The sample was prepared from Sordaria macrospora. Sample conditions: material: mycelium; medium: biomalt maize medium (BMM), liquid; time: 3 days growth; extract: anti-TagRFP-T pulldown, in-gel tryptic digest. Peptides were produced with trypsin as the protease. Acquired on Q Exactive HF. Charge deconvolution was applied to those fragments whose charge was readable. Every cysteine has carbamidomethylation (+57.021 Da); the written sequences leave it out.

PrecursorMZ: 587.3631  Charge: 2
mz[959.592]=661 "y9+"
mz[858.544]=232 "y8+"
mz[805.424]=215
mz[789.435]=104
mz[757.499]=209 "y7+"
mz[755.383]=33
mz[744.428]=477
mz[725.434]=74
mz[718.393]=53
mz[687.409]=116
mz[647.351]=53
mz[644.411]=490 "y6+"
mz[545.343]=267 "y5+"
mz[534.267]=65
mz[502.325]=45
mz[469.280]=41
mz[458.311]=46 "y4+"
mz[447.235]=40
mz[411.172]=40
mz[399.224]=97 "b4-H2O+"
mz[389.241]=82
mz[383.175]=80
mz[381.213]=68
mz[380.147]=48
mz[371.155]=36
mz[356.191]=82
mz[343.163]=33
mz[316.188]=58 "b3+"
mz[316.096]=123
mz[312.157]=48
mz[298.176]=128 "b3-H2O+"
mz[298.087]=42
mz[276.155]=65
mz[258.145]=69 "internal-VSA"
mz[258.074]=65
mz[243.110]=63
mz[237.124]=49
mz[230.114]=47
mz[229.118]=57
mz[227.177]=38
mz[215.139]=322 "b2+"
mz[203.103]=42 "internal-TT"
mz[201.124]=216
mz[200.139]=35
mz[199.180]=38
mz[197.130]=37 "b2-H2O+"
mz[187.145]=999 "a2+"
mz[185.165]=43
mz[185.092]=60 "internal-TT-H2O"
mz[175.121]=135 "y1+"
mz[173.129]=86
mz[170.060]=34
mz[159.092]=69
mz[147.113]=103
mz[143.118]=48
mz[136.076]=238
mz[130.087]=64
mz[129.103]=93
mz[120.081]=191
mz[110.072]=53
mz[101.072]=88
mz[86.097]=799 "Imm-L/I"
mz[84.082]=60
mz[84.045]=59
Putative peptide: TITTIVSAIVR
Certainty: confident, 99%
Formula: C52H96N14O16
Precursor error: -1.0 ppm
Intensity explained: 54%
Backbone bonds with an ion: 7 of 10
Protein match: dolichyl-phosphate-mannose--protein mannosyltransferase (SMACR_06805, A0A8S8ZM15)
Protein's organism: Sordaria macrospora
Neutral mass: 1172.712 Da
Termini: one end was not made by the enzyme
Residues whose order the peaks leave open: T1-I2, A8-V10